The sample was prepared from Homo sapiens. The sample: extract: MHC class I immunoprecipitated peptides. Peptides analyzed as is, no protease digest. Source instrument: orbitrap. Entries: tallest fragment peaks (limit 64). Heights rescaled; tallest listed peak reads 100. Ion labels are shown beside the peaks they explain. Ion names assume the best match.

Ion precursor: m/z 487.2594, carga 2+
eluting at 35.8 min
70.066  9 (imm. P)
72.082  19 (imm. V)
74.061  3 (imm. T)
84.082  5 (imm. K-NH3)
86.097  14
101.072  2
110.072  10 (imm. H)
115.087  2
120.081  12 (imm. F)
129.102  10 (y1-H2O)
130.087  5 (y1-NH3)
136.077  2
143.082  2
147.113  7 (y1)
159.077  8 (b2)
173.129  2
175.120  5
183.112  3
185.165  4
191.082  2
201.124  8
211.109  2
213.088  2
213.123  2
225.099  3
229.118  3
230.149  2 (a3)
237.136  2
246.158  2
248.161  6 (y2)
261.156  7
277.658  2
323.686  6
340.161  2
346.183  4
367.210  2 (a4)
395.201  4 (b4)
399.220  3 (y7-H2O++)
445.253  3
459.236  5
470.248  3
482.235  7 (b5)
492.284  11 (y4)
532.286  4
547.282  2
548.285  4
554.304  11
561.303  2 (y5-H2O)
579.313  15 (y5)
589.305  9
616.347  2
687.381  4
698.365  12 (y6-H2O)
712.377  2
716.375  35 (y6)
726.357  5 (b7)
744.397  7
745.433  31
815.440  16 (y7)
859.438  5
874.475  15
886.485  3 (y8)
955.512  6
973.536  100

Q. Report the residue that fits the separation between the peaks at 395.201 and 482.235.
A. With a residue mass of 87.032, serine (S) matches the gap of 87.034.

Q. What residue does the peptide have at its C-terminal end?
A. K, lysine.

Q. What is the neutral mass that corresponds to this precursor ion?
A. By the relation M = (m/z − 1.00728) × 2, M is 972.504 Da.

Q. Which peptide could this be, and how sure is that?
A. SAVHSPFTK (confidence 99%)

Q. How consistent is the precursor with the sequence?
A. Theoretical m/z 487.2587; mass error +1.4 ppm.